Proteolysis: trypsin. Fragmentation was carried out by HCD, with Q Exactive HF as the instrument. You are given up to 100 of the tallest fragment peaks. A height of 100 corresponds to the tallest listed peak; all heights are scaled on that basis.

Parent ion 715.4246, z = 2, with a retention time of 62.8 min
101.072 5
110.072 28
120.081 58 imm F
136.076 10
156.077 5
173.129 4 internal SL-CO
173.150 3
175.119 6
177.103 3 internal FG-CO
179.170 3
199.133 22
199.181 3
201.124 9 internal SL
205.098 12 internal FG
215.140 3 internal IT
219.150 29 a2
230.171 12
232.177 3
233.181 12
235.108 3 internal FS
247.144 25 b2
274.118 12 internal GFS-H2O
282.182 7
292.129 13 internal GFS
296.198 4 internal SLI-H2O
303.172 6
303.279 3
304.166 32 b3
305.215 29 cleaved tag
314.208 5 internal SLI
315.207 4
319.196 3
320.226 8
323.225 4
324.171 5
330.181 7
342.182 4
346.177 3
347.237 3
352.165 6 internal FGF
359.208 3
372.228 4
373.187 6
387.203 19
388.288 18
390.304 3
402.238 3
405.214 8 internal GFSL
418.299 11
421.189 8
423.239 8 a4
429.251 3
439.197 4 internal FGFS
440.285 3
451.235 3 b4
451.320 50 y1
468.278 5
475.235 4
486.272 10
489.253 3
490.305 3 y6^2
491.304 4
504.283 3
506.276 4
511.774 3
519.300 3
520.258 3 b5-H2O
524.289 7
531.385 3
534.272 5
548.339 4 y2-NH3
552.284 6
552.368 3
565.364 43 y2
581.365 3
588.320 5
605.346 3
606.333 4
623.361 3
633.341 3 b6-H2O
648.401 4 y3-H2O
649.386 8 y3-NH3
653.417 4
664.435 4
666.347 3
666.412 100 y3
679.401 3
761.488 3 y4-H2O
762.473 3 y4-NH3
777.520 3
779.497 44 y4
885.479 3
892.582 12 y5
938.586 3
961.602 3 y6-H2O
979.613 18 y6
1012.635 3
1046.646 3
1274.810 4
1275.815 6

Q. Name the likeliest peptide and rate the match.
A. VFGFSLITNK[+304.2071]
Probability correct: 99%

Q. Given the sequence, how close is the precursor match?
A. The m/z should be 715.4223 in theory, so the error is +3.1 ppm.

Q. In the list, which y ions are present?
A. y1, y2, y3, y4, y5 and y6.